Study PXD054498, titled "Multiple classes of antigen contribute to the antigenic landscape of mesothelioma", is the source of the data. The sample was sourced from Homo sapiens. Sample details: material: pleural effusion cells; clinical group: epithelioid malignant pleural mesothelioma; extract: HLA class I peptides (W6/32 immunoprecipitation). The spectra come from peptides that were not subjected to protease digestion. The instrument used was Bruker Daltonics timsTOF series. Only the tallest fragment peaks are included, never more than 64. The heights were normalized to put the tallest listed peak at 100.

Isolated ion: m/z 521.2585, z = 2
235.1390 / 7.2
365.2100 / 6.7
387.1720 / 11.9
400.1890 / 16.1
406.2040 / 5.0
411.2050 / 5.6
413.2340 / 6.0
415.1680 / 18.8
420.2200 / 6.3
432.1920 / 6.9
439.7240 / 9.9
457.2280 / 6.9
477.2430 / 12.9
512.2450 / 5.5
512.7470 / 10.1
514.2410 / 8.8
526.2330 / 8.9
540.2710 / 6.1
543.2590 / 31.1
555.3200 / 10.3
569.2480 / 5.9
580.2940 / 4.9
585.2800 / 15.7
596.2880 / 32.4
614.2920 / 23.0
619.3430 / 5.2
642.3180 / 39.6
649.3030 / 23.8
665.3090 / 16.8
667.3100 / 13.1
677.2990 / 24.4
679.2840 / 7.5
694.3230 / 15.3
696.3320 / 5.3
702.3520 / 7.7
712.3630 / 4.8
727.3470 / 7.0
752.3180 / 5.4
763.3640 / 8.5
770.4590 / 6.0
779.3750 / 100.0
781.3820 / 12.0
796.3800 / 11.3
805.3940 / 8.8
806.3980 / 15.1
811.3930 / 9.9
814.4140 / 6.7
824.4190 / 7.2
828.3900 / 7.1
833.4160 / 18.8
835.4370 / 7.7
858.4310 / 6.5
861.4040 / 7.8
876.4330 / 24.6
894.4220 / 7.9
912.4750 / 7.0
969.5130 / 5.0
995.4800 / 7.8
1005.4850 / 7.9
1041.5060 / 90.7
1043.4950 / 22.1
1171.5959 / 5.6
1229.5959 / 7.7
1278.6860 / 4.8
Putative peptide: YVHGGYKAF
Conf.: 99%
Close rivals: none found
PTMs: none | Chemical formula: C51H68N12O12 | Precursor mass error: -5.3 ppm | Intensity explained: 50% | Cleavages seen: 8 of 8 | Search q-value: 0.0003 | Protein match: Attractin (ATRN, O75882) | Protein's organism: Homo sapiens | Observed mass: 1040.502 Da | Stretches of unproven order: none
Fragment ions: 779.3750 -> y7; 1041.5060 -> parent; 642.3180 -> y6; 876.4330 -> b8; 677.2990 -> b6; 649.3030 -> a6; 415.1680 -> internal-HGGY; 400.1890 -> b3; 585.2800 -> y5; 512.7470 -> parent-NH3++; 439.7240 -> y8++; 805.3940 -> b7; 514.2410 -> b5; 861.4040 -> y8-NH3; 235.1390 -> a2; 457.2280 -> b4; 365.2100 -> y3; 858.4310 -> b8-H2O; 420.2200 -> internal-GYKA; 512.2450 -> parent-H2O++; 406.2040 -> internal-GGYK